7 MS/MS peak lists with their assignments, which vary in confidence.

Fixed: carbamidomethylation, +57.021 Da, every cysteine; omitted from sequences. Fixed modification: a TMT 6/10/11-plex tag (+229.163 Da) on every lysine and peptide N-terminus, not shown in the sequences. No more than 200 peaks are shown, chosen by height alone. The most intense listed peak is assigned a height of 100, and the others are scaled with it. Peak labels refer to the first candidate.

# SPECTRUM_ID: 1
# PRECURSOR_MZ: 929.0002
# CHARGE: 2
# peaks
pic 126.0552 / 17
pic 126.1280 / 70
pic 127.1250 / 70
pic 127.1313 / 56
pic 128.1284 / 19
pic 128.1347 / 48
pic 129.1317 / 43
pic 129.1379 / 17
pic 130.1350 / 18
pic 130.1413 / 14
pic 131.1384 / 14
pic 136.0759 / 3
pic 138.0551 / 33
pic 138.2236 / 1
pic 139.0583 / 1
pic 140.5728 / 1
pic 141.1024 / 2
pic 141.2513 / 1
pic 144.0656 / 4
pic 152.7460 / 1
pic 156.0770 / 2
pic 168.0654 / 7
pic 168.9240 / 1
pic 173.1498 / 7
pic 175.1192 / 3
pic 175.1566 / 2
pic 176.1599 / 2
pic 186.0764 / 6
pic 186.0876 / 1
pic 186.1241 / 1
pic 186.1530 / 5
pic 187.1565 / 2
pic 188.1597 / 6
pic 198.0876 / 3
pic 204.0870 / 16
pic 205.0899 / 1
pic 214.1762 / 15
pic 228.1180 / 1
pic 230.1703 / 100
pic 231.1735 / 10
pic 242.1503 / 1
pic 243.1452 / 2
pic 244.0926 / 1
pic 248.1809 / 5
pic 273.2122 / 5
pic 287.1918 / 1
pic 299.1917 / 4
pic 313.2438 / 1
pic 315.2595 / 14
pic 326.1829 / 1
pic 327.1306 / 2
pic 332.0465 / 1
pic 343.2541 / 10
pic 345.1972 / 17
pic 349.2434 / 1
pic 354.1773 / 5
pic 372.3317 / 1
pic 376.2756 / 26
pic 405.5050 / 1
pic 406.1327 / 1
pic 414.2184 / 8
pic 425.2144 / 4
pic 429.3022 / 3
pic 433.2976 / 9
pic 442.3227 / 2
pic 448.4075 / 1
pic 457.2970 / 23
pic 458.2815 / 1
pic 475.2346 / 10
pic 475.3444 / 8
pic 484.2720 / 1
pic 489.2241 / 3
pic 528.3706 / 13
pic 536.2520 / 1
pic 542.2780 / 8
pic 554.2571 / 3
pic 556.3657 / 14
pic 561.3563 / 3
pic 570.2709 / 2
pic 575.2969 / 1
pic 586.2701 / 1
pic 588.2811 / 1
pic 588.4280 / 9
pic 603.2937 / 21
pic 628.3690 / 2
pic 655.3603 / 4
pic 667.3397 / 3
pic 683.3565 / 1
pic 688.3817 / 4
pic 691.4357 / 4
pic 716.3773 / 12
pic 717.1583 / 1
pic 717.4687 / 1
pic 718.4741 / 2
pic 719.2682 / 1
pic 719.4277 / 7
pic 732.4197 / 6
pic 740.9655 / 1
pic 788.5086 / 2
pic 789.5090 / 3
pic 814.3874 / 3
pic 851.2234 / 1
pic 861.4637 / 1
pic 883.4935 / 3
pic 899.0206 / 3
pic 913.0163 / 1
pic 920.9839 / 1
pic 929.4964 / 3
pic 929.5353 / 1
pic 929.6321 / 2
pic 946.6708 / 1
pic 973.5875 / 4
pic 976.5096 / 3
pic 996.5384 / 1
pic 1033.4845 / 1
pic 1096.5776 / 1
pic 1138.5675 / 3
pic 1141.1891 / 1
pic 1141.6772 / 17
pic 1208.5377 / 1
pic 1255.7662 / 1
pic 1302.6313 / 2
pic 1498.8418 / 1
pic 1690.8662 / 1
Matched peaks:
- 126.1280: tag reporter
- 127.1250: tag reporter
- 127.1313: tag reporter
- 128.1284: tag reporter
- 128.1347: tag reporter
- 129.1317: tag reporter
- 129.1379: tag reporter
- 130.1350: tag reporter
- 130.1413: tag reporter
- 131.1384: tag reporter
- 136.0759: Imm-Y
- 230.1703: tag ion
- 231.1735: tag ion isotope
- 315.2595: a1
- 343.2541: b1
- 376.2756: y1
- 429.3022: a2
- 433.2976: y2
- 457.2970: b2
- 528.3706: a3
- 556.3657: b3
- 561.3563: y3
- 691.4357: a4
- 719.4277: b4
- 732.4197: y5
- 861.4637: y6
- 996.5384: b6
- 1138.5675: y8
Hits: {"INVYYNEGNQGK": 0.99}
Share of listed intensity explained: 63%

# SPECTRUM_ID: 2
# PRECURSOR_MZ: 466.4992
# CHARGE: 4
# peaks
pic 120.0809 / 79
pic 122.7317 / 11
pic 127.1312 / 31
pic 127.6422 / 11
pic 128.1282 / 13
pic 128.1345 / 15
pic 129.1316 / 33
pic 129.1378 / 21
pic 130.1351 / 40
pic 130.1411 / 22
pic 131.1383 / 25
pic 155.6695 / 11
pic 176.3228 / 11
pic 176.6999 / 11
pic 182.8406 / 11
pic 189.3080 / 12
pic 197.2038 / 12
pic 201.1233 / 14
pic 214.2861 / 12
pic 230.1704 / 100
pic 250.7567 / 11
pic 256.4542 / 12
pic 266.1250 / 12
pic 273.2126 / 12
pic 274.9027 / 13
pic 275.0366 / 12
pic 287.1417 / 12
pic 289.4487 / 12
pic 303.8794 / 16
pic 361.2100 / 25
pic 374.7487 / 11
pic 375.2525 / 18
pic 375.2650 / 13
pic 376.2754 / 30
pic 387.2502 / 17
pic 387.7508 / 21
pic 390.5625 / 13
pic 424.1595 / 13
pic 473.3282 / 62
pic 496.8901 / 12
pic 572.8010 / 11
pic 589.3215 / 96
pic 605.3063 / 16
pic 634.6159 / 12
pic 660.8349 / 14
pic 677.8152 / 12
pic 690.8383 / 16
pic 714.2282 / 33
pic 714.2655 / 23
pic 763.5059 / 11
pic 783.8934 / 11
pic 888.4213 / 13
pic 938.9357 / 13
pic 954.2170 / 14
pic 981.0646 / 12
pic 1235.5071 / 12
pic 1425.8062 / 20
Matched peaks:
- 127.1312: tag reporter
- 128.1282: tag reporter
- 128.1345: tag reporter
- 129.1316: tag reporter
- 129.1378: tag reporter
- 130.1351: tag reporter
- 130.1411: tag reporter
- 131.1383: tag reporter
- 230.1704: tag ion
- 361.2100: b1
- 376.2754: y1
- 473.3282: y2
- 589.3215: b3
Hits: {"MLDAEDLVNCPK": 0.90}
Share of listed intensity explained: 43%

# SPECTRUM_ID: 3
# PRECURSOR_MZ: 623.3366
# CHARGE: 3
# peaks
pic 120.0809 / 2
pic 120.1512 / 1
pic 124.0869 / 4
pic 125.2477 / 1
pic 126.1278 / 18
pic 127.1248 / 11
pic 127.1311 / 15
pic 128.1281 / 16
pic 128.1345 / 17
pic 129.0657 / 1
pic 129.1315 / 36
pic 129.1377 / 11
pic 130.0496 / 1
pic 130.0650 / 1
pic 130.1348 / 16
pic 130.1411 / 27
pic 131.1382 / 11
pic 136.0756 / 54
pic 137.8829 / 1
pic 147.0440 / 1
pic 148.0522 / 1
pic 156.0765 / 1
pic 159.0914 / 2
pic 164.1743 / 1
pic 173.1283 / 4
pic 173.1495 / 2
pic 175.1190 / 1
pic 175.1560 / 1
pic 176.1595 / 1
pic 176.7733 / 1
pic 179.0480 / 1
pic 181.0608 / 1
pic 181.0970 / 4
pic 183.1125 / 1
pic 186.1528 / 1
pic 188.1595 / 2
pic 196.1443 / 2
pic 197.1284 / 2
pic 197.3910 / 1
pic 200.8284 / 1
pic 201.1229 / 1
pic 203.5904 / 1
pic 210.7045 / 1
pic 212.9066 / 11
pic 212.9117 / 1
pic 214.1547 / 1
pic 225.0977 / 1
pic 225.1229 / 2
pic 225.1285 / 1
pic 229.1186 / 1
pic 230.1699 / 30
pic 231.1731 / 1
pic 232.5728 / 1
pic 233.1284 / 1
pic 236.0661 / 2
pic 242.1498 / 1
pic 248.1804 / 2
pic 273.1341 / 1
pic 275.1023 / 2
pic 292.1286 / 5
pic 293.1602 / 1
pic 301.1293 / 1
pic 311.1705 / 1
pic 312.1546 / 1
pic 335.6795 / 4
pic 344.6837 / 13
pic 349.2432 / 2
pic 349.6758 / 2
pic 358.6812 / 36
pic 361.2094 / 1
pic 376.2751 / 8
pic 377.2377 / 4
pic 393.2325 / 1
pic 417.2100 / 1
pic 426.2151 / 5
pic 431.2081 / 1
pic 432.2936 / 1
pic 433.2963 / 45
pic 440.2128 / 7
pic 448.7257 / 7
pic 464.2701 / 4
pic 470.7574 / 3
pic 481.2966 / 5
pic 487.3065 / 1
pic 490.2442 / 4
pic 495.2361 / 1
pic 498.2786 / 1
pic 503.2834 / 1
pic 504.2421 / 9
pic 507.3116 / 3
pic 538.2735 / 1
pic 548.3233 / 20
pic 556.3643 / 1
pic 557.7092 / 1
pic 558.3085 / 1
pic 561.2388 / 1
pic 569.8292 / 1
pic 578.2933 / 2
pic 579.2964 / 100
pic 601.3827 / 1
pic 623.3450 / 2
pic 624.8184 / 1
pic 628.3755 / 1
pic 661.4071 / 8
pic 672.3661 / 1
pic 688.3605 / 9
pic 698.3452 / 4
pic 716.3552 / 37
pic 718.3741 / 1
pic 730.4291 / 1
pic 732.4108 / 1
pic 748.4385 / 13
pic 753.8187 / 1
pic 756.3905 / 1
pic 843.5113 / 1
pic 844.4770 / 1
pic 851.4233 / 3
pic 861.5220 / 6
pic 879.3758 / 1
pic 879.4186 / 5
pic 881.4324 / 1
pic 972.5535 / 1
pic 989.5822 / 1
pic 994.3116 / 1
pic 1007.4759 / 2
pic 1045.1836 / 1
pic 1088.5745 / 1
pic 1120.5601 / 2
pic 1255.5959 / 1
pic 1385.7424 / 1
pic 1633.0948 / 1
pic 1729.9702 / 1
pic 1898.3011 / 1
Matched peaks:
- 120.0809: Imm-F
- 126.1278: tag reporter
- 127.1248: tag reporter
- 127.1311: tag reporter
- 128.1281: tag reporter
- 128.1345: tag reporter
- 129.1315: tag reporter
- 129.1377: tag reporter
- 130.1348: tag reporter
- 130.1411: tag reporter
- 131.1382: tag reporter
- 136.0756: Imm-Y
- 173.1283: LS-CO internal
- 183.1125: LS-H2O internal
- 201.1229: LS internal
- 214.1547: QL-CO internal
- 229.1186: ID internal
- 230.1699: tag ion
- 231.1731: tag ion isotope
- 242.1498: QL internal
- 273.1341: HY-CO internal
- 292.1286: YQ internal
- 301.1293: HY internal
- 349.2432: a1
- 349.6758: b4-H2O^2+
- 358.6812: b4^2+
- 376.2751: y1
- 377.2377: b1
- 431.2081: b5-H2O^2+
- 433.2963: y2
- 440.2128: b5^2+
- 464.2701: b2
- 495.2361: b6-H2O^2+
- 504.2421: b6^2+
- 548.3233: y3
- 579.2964: b3
- 661.4071: y4
- 688.3605: a4
- 698.3452: b4-H2O
- 716.3552: b4
- 730.4291: y5-H2O
- 748.4385: y5
- 843.5113: y6-H2O
- 851.4233: a5
- 861.5220: y6
- 879.4186: b5
- 972.5535: y7-NH3
- 989.5822: y7
- 1007.4759: b6
- 1120.5601: b7
Hits: {"FSDHYQLSIDGK": 0.99}
Share of listed intensity explained: 83%

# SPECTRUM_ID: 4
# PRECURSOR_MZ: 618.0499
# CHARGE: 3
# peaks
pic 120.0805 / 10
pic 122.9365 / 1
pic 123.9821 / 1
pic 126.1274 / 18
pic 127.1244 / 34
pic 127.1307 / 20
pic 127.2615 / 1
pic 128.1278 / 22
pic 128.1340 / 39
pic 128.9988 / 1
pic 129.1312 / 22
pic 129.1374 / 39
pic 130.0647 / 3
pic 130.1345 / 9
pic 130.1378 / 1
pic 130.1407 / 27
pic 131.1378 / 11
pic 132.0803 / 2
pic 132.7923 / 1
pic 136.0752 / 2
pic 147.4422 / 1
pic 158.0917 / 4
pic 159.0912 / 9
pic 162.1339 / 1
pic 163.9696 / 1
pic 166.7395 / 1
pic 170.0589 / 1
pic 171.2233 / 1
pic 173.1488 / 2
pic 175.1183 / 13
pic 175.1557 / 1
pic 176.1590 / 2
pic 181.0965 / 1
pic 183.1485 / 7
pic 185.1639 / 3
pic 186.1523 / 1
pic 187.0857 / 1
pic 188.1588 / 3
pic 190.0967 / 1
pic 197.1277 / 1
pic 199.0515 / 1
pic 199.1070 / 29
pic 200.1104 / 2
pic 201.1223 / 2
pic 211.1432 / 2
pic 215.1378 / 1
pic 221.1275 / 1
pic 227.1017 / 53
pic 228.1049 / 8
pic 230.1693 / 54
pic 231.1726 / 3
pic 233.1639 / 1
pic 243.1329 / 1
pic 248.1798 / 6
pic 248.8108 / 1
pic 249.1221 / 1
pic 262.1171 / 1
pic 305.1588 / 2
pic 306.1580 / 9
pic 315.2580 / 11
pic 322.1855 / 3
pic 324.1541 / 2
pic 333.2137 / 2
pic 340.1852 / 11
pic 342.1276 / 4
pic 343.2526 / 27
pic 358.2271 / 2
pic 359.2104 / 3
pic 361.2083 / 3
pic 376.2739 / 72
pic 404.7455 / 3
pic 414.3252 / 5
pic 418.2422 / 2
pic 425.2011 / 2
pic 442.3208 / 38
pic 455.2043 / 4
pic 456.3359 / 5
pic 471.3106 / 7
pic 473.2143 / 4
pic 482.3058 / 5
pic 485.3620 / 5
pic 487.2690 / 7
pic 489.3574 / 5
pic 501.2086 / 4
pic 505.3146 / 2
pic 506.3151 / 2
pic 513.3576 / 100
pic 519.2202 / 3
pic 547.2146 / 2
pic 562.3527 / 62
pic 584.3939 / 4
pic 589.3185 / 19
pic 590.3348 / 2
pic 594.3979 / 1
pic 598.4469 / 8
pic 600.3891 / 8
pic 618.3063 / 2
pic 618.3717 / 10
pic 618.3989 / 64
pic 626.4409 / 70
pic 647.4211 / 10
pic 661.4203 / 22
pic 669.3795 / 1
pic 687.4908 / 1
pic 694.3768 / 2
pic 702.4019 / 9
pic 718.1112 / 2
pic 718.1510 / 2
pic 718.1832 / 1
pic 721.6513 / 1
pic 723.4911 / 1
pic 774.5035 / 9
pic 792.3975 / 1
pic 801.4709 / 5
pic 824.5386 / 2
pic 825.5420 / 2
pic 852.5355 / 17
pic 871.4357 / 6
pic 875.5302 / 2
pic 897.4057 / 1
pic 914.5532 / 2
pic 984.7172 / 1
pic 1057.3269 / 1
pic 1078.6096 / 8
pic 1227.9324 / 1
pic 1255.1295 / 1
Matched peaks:
- 126.1274: tag reporter
- 127.1244: tag reporter
- 127.1307: tag reporter
- 128.1278: tag reporter
- 128.1340: tag reporter
- 129.1312: tag reporter
- 129.1374: tag reporter
- 130.1345: tag reporter
- 130.1378: tag reporter
- 130.1407: tag reporter
- 131.1378: tag reporter
- 159.0912: Imm-W
- 183.1485: IP-CO internal
- 199.1070: PE-CO internal
- 200.1104: PE-CO internal isotope
- 211.1432: IP internal
- 215.1378: EI-CO internal
- 227.1017: PE internal
- 228.1049: PE internal isotope
- 230.1693: tag ion
- 231.1726: tag ion isotope
- 243.1329: EI internal
- 315.2580: a1
- 324.1541: PEP internal
- 340.1852: IPE internal
- 343.2526: b1
- 376.2739: y1
- 414.3252: a2
- 442.3208: b2
- 485.3620: a3
- 513.3576: b3
- 562.3527: y2
- 598.4469: a4
- 626.4409: b4
- 661.4203: y3
- 723.4911: b5
- 774.5035: y4
- 824.5386: a6
- 852.5355: b6
Hits: {"LVAIPEPEIVWK": 0.99}
Share of listed intensity explained: 73%

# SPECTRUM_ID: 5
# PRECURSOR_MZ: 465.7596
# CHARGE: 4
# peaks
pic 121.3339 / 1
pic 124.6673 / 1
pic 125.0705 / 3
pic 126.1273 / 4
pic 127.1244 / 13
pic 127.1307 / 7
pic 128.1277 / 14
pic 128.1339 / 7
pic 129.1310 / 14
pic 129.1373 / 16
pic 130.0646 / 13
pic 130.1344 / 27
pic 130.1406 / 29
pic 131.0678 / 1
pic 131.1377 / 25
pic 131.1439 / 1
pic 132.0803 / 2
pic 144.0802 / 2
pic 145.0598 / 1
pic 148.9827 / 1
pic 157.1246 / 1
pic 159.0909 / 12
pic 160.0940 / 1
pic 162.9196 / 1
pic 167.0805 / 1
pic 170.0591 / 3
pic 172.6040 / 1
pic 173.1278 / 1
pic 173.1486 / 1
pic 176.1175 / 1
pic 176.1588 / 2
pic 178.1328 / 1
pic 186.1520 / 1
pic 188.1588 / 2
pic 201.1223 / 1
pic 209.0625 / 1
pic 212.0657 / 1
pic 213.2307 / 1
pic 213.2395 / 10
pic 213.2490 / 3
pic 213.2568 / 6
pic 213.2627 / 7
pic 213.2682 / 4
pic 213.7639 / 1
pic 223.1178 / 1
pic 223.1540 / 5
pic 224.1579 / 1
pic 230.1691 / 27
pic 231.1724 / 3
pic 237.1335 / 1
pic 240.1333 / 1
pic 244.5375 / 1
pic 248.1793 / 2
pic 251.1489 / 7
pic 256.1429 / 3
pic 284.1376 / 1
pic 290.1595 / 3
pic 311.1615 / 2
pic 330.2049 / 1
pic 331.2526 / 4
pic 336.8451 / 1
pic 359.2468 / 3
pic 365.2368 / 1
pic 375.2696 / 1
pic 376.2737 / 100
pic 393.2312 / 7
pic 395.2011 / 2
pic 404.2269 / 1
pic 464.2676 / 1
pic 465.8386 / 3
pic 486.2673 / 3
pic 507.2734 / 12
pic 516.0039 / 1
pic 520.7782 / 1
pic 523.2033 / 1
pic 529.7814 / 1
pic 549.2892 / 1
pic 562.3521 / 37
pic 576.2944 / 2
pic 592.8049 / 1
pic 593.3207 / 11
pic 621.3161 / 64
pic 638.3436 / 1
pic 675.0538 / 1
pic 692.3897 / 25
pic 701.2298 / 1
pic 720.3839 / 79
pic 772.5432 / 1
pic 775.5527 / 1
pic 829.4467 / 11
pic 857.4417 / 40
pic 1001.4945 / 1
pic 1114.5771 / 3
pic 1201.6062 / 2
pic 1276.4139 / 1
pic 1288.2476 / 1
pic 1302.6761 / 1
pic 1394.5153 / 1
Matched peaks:
- 126.1273: tag reporter
- 127.1244: tag reporter
- 127.1307: tag reporter
- 128.1277: tag reporter
- 128.1339: tag reporter
- 129.1310: tag reporter
- 129.1373: tag reporter
- 130.1344: tag reporter
- 130.1406: tag reporter
- 131.1377: tag reporter
- 131.1439: tag reporter
- 145.0598: SG internal
- 159.0909: Imm-W
- 160.0940: Imm-W isotope
- 173.1278: IS-CO internal
- 201.1223: IS internal
- 223.1540: HI-CO internal
- 224.1579: HI-CO internal isotope
- 230.1691: tag ion
- 231.1724: tag ion isotope
- 237.1335: VH internal
- 251.1489: HI internal
- 256.1429: PW-CO internal
- 284.1376: PW internal
- 330.2049: y3^2+
- 359.2468: y1-NH3
- 365.2368: a1
- 376.2737: y1
- 393.2312: b1
- 395.2011: HISG internal
- 507.2734: b2
- 562.3521: y2
- 593.3207: a3
- 621.3161: b3
- 692.3897: a4
- 720.3839: b4
- 829.4467: a5
- 857.4417: b5
- 1114.5771: b8
- 1201.6062: b9
Hits: {"YNNVHISGSPWK": 0.99}
Share of listed intensity explained: 86%

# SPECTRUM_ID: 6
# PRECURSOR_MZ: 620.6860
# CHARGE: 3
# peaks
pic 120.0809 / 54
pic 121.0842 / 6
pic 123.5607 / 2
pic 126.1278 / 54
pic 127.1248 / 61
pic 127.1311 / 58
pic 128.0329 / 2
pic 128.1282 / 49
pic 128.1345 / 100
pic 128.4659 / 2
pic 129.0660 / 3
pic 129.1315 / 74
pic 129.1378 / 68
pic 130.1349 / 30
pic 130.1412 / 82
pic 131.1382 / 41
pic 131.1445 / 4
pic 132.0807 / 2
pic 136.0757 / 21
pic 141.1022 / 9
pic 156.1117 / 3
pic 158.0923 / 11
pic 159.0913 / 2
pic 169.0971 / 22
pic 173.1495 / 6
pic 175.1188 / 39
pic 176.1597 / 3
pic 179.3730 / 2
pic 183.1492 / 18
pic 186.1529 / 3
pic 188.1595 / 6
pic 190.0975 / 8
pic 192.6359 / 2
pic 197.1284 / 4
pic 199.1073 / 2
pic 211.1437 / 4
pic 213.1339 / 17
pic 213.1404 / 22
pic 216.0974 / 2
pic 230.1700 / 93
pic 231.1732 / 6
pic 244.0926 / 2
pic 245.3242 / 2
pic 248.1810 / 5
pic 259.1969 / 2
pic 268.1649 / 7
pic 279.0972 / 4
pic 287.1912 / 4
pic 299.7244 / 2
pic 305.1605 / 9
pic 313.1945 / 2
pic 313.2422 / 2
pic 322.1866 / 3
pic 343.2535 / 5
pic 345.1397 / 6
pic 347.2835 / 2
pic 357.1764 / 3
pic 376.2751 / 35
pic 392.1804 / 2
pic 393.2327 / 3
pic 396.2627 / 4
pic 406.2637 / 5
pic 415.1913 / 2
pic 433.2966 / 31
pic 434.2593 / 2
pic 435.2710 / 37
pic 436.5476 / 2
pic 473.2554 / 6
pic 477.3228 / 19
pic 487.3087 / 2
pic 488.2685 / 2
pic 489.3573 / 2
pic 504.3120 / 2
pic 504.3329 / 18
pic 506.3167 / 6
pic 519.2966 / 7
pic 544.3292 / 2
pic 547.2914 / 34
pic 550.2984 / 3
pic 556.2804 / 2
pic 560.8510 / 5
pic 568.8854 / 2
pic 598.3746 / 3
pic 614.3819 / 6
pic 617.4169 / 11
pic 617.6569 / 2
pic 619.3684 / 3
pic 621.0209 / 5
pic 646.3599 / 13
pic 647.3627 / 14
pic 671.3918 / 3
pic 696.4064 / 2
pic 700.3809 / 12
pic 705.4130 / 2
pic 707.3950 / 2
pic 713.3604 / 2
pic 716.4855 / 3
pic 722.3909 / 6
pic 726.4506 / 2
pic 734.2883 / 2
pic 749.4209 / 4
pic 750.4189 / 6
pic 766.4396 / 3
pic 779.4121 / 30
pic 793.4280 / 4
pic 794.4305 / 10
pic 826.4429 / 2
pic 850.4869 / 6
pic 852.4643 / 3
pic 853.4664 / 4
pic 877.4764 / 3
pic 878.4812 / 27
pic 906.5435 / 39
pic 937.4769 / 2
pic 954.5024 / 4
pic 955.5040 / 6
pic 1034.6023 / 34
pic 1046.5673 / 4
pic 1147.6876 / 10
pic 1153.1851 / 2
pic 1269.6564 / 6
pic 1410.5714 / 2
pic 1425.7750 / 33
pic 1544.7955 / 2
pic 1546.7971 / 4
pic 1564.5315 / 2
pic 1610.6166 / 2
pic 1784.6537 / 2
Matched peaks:
- 120.0809: Imm-F
- 121.0842: Imm-F isotope
- 126.1278: tag reporter
- 127.1248: tag reporter
- 127.1311: tag reporter
- 128.1282: tag reporter
- 128.1345: tag reporter
- 129.1315: tag reporter
- 129.1378: tag reporter
- 130.1349: tag reporter
- 130.1412: tag reporter
- 131.1382: tag reporter
- 131.1445: tag reporter
- 136.0757: Imm-Y
- 158.0923: y1-NH3
- 175.1188: y1
- 230.1700: tag ion
- 231.1732: tag ion isotope
- 259.1969: a1
- 287.1912: b1
- 305.1605: y2-NH3
- 322.1866: y2
- 357.1764: DQI internal
- 392.1804: IYD internal
- 396.2627: b3^2+
- 406.2637: a2
- 434.2593: b2
- 435.2710: y3
- 550.2984: y4
- 647.3627: b7-NH3^2+
- 713.3604: y5
- 826.4429: y6
- 906.5435: b4
- 937.4769: y7-NH3
- 954.5024: y7
- 1034.6023: b5
- 1147.6876: b6
- 1425.7750: b8
Hits: {"GFKDQIYDIFR": 0.99}
Share of listed intensity explained: 65%

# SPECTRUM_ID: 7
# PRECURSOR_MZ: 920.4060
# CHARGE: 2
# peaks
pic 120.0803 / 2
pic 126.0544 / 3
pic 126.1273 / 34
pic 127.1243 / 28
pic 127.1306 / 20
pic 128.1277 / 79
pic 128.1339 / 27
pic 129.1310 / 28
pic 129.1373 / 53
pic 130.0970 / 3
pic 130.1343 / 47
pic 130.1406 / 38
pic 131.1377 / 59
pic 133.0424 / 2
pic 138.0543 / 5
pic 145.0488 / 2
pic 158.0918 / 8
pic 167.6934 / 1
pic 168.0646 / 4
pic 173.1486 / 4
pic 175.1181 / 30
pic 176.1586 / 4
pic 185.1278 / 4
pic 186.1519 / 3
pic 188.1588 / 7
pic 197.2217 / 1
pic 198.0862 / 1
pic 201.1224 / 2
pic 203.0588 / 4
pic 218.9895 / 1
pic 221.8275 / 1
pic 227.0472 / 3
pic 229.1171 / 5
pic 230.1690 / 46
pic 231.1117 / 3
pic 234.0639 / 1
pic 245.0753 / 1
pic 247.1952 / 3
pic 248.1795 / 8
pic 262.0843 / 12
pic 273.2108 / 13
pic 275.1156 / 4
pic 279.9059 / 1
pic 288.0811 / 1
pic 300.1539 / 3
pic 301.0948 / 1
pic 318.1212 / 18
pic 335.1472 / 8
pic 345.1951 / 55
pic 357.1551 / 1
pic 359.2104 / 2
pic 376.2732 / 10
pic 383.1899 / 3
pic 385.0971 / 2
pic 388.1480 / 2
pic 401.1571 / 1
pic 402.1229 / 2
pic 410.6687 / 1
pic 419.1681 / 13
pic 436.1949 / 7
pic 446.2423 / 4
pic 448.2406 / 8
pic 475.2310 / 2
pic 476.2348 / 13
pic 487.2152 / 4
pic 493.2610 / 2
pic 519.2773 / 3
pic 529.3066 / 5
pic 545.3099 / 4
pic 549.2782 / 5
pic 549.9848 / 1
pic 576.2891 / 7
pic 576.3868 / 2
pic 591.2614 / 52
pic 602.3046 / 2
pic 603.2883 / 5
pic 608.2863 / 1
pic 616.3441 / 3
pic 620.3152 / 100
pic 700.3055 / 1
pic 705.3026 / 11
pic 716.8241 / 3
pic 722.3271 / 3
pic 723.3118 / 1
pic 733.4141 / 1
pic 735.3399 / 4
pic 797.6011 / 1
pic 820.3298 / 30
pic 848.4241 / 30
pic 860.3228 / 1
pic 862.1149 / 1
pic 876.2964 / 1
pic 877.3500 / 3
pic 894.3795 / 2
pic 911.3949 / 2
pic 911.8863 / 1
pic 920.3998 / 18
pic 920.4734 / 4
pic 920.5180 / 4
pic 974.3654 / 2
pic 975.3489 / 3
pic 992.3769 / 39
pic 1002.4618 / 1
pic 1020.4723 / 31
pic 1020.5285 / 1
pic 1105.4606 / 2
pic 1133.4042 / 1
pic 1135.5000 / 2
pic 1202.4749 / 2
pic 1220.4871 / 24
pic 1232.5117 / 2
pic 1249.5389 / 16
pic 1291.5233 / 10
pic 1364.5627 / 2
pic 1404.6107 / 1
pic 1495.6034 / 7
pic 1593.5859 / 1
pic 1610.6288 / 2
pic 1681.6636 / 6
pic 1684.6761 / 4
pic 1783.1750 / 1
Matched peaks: -
Hits: unidentified

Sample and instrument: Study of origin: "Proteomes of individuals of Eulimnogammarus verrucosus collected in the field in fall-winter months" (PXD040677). Sample details: organism: Eulimnogammarus verrucosus; material: whole body; setting: lake littoral, field collected. The enzyme used for digestion was trypsin. MS/MS acquired on Q Exactive HF. Fragment m/z values are singly charged equivalents where a charge could be assigned, and as recorded otherwise.